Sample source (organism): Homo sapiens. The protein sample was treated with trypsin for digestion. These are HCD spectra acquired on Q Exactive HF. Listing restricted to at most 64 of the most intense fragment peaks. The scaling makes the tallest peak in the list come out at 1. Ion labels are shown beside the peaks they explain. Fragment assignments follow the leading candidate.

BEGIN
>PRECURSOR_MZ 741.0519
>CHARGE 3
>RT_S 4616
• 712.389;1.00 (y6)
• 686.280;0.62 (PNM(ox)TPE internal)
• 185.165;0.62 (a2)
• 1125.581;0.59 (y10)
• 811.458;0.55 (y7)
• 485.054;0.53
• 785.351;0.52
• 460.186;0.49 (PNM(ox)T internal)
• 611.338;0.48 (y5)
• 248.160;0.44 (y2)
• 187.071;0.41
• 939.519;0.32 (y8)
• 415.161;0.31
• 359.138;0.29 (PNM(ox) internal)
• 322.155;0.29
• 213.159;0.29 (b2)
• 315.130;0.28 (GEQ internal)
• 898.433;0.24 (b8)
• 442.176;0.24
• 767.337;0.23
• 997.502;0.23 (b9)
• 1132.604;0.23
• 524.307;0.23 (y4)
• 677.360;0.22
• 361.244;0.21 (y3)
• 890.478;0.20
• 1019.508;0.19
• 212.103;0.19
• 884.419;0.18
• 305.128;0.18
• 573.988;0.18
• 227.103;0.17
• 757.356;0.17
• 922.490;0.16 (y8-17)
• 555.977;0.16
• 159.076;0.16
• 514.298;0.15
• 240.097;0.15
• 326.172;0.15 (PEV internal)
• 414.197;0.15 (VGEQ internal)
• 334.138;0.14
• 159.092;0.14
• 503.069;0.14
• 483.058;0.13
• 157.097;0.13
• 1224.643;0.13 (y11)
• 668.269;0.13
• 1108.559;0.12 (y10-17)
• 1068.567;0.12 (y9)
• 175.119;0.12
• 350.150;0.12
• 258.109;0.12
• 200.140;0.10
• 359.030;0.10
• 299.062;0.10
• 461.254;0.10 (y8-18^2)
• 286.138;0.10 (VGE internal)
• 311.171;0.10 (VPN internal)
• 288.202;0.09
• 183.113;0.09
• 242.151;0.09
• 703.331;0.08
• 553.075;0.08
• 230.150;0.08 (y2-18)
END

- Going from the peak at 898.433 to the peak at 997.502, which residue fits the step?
  The peaks are 99.069 apart, matching valine (V) with residue mass 99.068.

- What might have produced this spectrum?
  LVPNM(ox)TPEVVGEQVTSYLTK
Confidence: 0.99

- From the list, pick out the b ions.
  b2, b8 and b9.

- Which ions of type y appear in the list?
  y2, y3, y4, y5, y6, y7, y8, y9, y10 and y11.

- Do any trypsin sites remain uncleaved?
  No missed cleavages.

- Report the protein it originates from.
  Cytosolic non-specific dipeptidase (CNDP2, Q96KP4), residues 344 to 363.